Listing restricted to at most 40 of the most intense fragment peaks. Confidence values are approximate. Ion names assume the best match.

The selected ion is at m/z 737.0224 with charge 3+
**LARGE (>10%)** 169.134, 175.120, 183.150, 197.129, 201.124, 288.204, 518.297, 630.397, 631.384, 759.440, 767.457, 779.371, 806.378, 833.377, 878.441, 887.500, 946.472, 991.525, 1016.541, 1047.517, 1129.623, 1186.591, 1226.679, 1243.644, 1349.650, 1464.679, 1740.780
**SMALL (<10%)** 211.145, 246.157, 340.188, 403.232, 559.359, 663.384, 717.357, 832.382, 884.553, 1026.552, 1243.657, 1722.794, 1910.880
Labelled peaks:
- 175.120: y1 +R
- 288.204: y2 +L
- 559.359: y5 +SLA
- 630.397: y6 +A
- 767.457: y7 +H
- 1026.552: y9 +C(+57.02)V
- 1186.591: y10 +C(+57.02)
- 1349.650: y11 +Y
- 1464.679: y12 +D
- 806.378: y13^2 +F
- 1740.780: y14 +E
- 1722.794: y14-H2O
Candidate: IGQGIEFDYC(+57.02)C(+57.02)VHASLALR
Certainty: confident
Modified residues: carbamidomethylation on C10 and carbamidomethylation on C11 | Chemical formula: C96H149N27O29S2 | Monoisotopic mass: 2208.0456 Da | Precursor error: -0.1 ppm | Backbone bonds with an ion: 11 of 18 | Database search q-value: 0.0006 | Stretches of unproven order: I1-I5, C11-V12, S15-A17

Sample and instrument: This one is from Enterobacter cloacae. Experimental condition: strain: ATCC 23355; material: cell lysate; extract: streptavidin enrichment of click-labelled proteins. Peptides were generated by digestion with trypsin. Instrument for these spectra: Q Exactive Plus. Charge deconvolution was applied to those fragments whose charge was readable.